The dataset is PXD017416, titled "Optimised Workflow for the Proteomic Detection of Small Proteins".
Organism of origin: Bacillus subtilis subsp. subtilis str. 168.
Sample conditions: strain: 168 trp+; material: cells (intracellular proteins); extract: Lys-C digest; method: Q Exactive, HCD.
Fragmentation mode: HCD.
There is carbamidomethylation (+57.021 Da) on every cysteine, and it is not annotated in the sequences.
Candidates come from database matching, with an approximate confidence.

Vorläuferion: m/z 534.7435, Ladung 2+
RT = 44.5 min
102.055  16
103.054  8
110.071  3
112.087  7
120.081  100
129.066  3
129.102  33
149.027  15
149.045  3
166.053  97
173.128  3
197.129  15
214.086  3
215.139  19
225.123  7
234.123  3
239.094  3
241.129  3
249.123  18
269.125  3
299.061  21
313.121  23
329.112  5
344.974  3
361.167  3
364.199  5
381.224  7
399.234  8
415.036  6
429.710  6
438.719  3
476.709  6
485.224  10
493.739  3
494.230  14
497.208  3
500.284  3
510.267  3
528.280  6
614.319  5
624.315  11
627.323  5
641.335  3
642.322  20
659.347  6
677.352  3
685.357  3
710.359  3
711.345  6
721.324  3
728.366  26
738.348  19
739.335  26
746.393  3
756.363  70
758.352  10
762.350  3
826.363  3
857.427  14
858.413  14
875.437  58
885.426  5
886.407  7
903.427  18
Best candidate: ELRENNFM(ox) (0.99)
PTMs: oxidation on M8
Elemental formula: C44H69N13O16S
Theoretical neutral mass: 1067.4706 Da
Backbone bonds with an ion: 6 of 7
Neutral mass: 1067.472 Da
Peptide ends: one end was not made by the enzyme
Order taken from the database: E1-L2
Identified fragments:
mz,ion
102.06,a1
112.09,imm(R-NH3)
120.08,imm(F)
166.05,y1
215.14,a2
225.12,b2-H2O
249.12,y2-CH4SO
313.12,y2
381.22,b3-H2O
399.23,b3
500.28,a4
510.27,b4-H2O
528.28,b4
624.32,b5-H2O
642.32,b5
728.37,a6
738.35,b6-H2O
739.34,b6-NH3
756.36,b6
762.35,y6-CH4SO
826.36,y6
875.44,a7
885.43,b7-H2O
886.41,b7-NH3
903.43,b7